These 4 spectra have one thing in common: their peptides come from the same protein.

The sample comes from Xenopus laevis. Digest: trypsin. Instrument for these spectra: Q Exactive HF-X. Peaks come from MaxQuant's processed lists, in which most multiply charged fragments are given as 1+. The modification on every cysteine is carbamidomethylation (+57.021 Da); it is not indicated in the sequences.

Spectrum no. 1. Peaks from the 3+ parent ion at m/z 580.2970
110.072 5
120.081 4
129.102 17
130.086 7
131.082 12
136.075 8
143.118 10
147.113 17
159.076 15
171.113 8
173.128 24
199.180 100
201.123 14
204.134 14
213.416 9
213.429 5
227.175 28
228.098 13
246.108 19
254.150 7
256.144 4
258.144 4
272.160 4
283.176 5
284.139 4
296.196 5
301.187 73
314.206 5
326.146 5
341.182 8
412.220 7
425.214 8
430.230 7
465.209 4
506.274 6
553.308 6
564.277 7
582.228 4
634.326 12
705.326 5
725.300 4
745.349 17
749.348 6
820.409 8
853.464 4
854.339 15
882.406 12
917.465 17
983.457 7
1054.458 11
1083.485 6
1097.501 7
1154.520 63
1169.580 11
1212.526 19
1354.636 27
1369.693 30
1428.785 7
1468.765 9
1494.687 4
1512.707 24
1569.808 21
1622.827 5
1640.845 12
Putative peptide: LLSASIGNTHWEEPGK
Conf.: 99%
Other candidates: none
Peaks accounted for: a2 at 199.180 | y3 at 301.187 | y10 at 1154.520 | b2 at 227.175 | y12 at 1354.636 | y14 at 1512.707 | int(LS-CO) at 173.128 | int(SAS) at 246.108 | y1 at 147.113 | y1-H2O at 129.102 | y6 at 745.349 | int(SA) at 159.076 | y2 at 204.134 | int(LS) at 201.123 | int(SAS-H2O) at 228.098 | int(SA-CO) at 131.082 | y7 at 882.406 | int(IG-CO) at 143.118 | int(IG) at 171.113 | int(LSA-H2O) at 254.150 | y1-NH3 at 130.086 | y9 at 1097.501 | y8 at 983.457 | y4-H2O at 412.220 | y4 at 430.230 | y3-H2O at 283.176 | b3-H2O at 296.196 | b3 at 314.206 | imm(H) at 110.072 | int(SIG) at 258.144 | y14-H2O at 1494.687 | int(HWEE) at 582.228 | int(LSA) at 272.160

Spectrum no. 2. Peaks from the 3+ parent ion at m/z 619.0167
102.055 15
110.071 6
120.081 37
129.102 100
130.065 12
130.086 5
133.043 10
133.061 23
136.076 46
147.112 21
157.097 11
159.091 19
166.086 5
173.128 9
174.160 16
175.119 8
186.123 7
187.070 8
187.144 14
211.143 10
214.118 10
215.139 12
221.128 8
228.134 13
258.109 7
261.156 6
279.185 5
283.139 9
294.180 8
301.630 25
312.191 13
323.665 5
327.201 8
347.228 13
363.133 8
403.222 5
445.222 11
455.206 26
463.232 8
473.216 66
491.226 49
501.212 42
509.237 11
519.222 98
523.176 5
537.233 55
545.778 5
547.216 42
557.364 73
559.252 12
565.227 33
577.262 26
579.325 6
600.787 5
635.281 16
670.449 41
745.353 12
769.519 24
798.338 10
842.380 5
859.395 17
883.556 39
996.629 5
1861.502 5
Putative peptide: LTM[Oxidation]NTPANINVLPITVK
Conf.: 99%
Other candidates: none
Peaks accounted for: y1-H2O at 129.102 | y5 at 557.364 | y6 at 670.449 | y8 at 883.556 | b5 at 577.262 | y7 at 769.519 | y1 at 147.112 | b8 at 859.395 | a2 at 187.144 | y3 at 347.228 | int(PIT) at 312.191 | b5-H2O at 559.252 | b7 at 745.353 | b2 at 215.139 | int(PAN) at 283.139 | int(TM[Oxidation]N) at 363.133 | int(INV) at 327.201 | int(PIT-H2O) at 294.180 | y1-NH3 at 130.086 | y5++ at 279.185

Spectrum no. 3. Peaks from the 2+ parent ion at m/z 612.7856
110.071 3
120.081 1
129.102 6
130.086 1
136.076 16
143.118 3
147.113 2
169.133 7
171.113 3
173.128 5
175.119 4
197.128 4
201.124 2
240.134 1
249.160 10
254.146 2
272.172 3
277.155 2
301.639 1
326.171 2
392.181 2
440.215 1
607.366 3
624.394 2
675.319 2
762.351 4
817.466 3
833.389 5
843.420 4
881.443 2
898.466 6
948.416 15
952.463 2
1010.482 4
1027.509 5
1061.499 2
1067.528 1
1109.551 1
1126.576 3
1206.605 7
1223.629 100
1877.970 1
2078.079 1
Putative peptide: YLDASGQWER
Conf.: 98%
Other candidates: none
Peaks accounted for: imm(Y) at 136.076 | y8 at 948.416 | a2 at 249.160 | y7 at 833.389 | y6 at 762.351 | y1 at 175.119 | y5 at 675.319 | y9 at 1061.499 | b2 at 277.155 | b3 at 392.181

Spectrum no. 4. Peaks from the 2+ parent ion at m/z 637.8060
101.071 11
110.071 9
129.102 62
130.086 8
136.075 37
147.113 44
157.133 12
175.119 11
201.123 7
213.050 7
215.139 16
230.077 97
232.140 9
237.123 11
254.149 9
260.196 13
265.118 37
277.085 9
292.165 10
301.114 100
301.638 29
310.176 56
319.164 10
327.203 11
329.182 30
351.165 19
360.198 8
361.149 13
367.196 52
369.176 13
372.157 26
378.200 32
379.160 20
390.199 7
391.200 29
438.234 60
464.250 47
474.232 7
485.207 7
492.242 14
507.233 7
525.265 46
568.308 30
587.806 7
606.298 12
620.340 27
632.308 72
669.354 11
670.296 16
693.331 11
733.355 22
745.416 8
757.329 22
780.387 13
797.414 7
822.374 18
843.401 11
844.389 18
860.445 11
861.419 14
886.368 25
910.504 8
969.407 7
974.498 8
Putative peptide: DNAIQTPGSPM[Oxidation]K
Conf.: 99%
Other candidates: none
Peaks accounted for: b3 at 301.114 | b2 at 230.077 | y6 at 632.308 | y1-H2O at 129.102 | y1 at 147.113 | y6-CH4SO at 568.308 | y3 at 391.200 | y7 at 733.355 | y8-NH3 at 844.389 | y8 at 861.419 | imm(Q) at 101.071 | y7-CH4SO at 669.354 | y8-H2O at 843.401 | y3-CH4SO at 327.203 | y9-CH4SO at 910.504 | y9 at 974.498 | y1-NH3 at 130.086 | b2-NH3 at 213.050 | y8-CH4SO at 797.414

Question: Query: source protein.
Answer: Complement C3 (c3.L, A0A1L8H349).